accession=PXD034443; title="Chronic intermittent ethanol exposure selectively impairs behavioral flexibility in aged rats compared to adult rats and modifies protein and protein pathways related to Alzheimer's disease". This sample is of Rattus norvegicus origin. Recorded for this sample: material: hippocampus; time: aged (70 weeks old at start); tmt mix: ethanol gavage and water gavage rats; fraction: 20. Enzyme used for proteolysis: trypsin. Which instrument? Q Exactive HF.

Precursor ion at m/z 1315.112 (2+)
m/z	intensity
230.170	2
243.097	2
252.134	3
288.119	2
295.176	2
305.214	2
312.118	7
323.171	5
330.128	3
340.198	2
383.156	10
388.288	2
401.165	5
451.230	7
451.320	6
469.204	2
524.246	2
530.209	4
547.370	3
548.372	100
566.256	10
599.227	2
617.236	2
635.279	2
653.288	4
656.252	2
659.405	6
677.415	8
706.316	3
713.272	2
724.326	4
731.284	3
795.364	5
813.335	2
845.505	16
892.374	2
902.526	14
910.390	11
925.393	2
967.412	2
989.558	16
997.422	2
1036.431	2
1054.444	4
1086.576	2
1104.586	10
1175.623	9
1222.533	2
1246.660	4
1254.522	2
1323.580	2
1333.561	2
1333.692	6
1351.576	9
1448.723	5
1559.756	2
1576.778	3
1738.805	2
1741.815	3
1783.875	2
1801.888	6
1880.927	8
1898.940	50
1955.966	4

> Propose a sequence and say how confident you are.
[Acetyl]-AESAESGGPPGAQDSAADSGPAEPK[TMTpro]
Confidence in the match: confident
Lower-ranked matches: none close

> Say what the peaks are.
m/z 451.320: y1
m/z 548.372: y2
m/z 677.415: y3
m/z 845.505: y5
m/z 902.526: y6
m/z 989.558: y7
m/z 1104.586: y8
m/z 1175.623: y9
m/z 1246.660: y10
m/z 1333.692: y11
m/z 1448.723: y12
m/z 1576.778: y13
m/z 1801.888: y16
m/z 1898.940: y17
m/z 1955.966: y18
m/z 243.097: b2
m/z 330.128: b3
m/z 401.165: b4
m/z 530.209: b5
m/z 617.236: b6
m/z 731.284: b8
m/z 925.393: b10
m/z 659.405: y3-H2O
m/z 1086.576: y8-H2O
m/z 1559.756: y13-NH3
m/z 1783.875: y16-H2O
m/z 1880.927: y17-H2O
m/z 312.118: b3-H2O
m/z 383.156: b4-H2O
m/z 599.227: b6-H2O
m/z 656.252: b7-H2O
m/z 713.272: b8-H2O
m/z 252.134: int(GPP)
m/z 288.119: int(ESA)
m/z 323.171: int(PPGA)
m/z 451.230: int(PPGAQ)
m/z 469.204: int(PGAQD)
m/z 566.256: int(PPGAQD)
m/z 305.214: tag ion

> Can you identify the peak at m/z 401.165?
m/z 401.165 is identified as b4, representing the first 4 residues (AESA), charge 1+.

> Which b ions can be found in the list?
b2, b3, b4, b5, b6, b8 and b10.